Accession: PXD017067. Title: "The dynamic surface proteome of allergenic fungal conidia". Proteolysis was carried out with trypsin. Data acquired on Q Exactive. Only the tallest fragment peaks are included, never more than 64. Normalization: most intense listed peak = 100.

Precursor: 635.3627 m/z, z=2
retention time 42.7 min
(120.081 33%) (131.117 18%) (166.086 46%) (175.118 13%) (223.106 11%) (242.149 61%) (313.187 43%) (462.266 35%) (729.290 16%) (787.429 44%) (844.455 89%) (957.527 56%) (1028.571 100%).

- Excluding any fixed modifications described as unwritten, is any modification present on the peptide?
  Negative.

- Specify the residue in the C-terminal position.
  Arginine [R].

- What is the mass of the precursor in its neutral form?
  1268.711 Da, obtained as 2 × (m/z − 1.00728).

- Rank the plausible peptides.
  IQALGPIDSSIR 0.99

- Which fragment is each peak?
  [(1028.571, "y10"), (844.455, "y8"), (242.149, "b2"), (957.527, "y9"), (787.429, "y7"), (313.187, "b3"), (462.266, "y4"), (175.118, "y1")]

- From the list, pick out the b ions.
  b2 and b3.

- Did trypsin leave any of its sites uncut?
  None were missed.